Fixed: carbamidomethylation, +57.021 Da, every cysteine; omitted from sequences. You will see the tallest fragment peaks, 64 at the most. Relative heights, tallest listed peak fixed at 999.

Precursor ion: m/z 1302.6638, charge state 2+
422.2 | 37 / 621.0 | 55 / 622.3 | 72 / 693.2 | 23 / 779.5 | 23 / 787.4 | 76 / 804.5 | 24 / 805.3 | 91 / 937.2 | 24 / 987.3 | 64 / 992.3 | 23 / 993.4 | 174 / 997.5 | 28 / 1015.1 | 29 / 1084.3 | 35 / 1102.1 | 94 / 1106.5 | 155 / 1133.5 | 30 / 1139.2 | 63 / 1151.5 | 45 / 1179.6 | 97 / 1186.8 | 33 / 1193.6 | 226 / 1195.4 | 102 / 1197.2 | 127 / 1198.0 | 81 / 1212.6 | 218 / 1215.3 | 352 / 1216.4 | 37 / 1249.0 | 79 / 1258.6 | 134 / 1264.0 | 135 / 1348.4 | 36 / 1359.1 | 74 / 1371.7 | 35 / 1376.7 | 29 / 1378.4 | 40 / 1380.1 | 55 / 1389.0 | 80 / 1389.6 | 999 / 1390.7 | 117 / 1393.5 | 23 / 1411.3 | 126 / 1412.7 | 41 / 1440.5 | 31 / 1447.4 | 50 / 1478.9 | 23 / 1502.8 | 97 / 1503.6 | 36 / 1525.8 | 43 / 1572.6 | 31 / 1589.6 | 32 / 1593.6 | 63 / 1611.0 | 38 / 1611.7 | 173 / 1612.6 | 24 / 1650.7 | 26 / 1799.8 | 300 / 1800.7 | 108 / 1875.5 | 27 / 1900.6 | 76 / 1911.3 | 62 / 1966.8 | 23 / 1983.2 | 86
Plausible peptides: not identified
Precursor neutral mass: 2603.313 Da

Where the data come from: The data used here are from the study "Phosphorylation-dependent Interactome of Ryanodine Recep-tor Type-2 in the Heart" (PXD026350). The sample was obtained from Mus musculus. The sample: material: heart ventricle lysate. Enzymatic digestion was performed using trypsin. Acquisition details: instrument LTQ Orbitrap Discovery, fragmentation CID. Fragments were measured at unit resolution, so match them within 0.5 m/z.